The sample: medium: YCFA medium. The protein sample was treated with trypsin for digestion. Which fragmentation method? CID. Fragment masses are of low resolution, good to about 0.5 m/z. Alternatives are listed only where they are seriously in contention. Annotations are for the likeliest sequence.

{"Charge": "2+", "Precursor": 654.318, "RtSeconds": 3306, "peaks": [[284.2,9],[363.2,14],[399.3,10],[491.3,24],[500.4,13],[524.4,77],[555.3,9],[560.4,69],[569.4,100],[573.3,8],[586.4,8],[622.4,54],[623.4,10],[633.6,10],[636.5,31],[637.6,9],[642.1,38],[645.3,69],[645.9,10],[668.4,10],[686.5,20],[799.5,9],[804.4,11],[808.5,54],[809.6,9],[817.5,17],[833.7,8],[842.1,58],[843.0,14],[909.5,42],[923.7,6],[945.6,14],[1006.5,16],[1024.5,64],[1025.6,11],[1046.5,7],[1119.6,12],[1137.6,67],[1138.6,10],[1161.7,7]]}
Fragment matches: 363.2 (y3 +TDK), 491.3 (y4 +Q), 622.4 (y5 +M), 808.5 (y6 +W), 909.5 (y7 +T), 1024.5 (y8 +D), 1137.6 (y9 +I), 569.4 (y9^2), 284.2 (b3 +AVI), 399.3 (b4 +D), 500.4 (b5 +T), 686.5 (b6 +W), 817.5 (b7 +M), 945.6 (b8 +Q), 1046.5 (b9 +T), 1161.7 (b10 +D), 1006.5 (y8-H2O), 1119.6 (y9-H2O), 668.4 (b6-H2O), 799.5 (b7-H2O), 645.3 (precursor-H2O^2), 623.4 (y5 M+1), 809.6 (y6 M+1), 1025.6 (y8 M+1), 1138.6 (y9 M+1)
Sequences that fit:
* AVIDTWMQTDK (secure, 99%)
Mods: none
Calculated mass: 1306.6227 Da
Share of listed intensity explained: 65%
Bonds covered: 9 of 10
Protein: DNA-directed RNA polymerase subunit beta' (rpoC, A0A1M5ZRN0)
Protein positions: 699-709
Species: Butyrivibrio fibrisolvens